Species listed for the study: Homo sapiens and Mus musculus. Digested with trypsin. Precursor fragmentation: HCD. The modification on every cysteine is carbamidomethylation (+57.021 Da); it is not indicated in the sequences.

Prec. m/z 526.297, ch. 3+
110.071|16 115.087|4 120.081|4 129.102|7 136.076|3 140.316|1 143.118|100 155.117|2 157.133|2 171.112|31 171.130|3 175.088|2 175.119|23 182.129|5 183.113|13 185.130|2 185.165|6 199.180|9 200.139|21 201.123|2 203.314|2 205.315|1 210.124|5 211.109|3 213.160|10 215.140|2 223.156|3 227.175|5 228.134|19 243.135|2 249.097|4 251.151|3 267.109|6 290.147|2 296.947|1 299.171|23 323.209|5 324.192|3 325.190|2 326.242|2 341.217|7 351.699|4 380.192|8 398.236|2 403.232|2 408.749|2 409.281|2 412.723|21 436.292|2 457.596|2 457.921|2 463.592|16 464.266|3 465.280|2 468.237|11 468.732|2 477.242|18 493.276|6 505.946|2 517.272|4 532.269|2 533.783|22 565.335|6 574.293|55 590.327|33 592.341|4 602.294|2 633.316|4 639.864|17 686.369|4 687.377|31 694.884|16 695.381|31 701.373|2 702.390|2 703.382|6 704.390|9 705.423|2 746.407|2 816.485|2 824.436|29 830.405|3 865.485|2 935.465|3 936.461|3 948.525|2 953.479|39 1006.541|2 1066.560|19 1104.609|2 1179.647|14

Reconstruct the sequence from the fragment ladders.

The precursor m/z of 526.297 at charge 3+ translates to a neutral mass of 1575.869 Da.

In the y series, reading runs from the C-terminus and begins at water plus a proton (19.018):
y1 175.119: +156.101 = R
y2 290.147: +115.028 = D
y3 403.232: +113.085 = L/I
y4 517.272: +114.040 = N
y5 574.293: +57.021 = G
y6 687.377: +113.084 = L/I
y7 824.436: +137.059 = H
y8 953.479: +129.043 = E
y9 1066.560: +113.081 = L/I
y10 1179.647: +113.087 = L/I
MH+ minus the last y ion: 397.23 = an unresolved gap

b ladder, starting at 1.007 for a proton, read from the N-terminus:
b2 171.112: +170.105 = a gap that fits A + V, or G + L/I (order open)
b3 299.171: +128.059 = Q
b4 398.236: +99.065 = V

Sequence with mass gaps: [170.105]QVLLEHLGNLDR. L = Leu or Ile.

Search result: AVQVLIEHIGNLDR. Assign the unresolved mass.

- AV: calculated 170.106, observed 170.105
Peptide mass: 1575.873 Da (calculated).

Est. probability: 99%
Peak identities:
175.12 y_1
290.15 y_2
403.23 y_3
517.27 y_4
574.29 y_5
687.38 y_6
824.44 y_7
412.72 y_7++
953.48 y_8
477.24 y_8++
1066.56 y_9
533.78 y_9++
1179.65 y_10
590.33 y_10++
639.86 y_11++
171.11 b_2
299.17 b_3
398.24 b_4
935.47 y_8-H2O
936.46 y_8-NH3
468.24 y_8-H2O++
468.73 y_8-NH3++
694.88 y_12-H2O++
695.38 y_12-NH3++
143.12 a_2
185.17 internal-VL-CO
199.18 internal-LI-CO
200.14 internal-VQ-CO
213.16 internal-VL
215.14 internal-IE-CO
223.16 internal-HI-CO
227.18 internal-LI
228.13 internal-VQ
243.14 internal-IE
249.10 internal-EH-H2O
251.15 internal-HI
267.11 internal-EH
326.24 internal-VLI
341.22 internal-QVL
380.19 internal-IEH
493.28 internal-LIEH
110.07 imm(H)